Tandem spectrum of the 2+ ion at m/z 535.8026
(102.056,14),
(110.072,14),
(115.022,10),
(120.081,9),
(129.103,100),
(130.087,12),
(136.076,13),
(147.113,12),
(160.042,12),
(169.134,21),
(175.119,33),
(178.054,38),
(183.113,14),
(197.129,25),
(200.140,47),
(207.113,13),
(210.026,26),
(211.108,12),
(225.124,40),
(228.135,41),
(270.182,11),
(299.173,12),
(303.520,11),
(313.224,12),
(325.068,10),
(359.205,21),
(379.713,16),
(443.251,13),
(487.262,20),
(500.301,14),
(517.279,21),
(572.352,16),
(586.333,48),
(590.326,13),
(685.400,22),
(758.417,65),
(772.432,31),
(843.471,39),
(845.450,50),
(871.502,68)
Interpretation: LNASVVQPSR
Estimated confidence: firm, 99%
Alternative assignments: n/a
Mods: none; Intensity explained: 32%; Bonds covered: 7 of 9
Fragment assignments: {"586.333": "y5", "200.140": "a2", "228.135": "b2", "843.471": "y8", "175.119": "y1", "772.432": "y7", "685.400": "y6", "359.205": "y3", "487.262": "y4", "211.108": "b2-NH3", "299.173": "b3"}

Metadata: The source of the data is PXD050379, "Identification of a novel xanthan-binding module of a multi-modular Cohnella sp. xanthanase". Source organism: Cohnella sp. Sample conditions: strain: 56 VKM B-36720; genome: JAZDQE000000000; material: culture supernatant (secretome); extract: in-gel tryptic digest. The protein sample was treated with trypsin for digestion. Spectra were acquired by HCD fragmentation; the instrument was Q Exactive HF.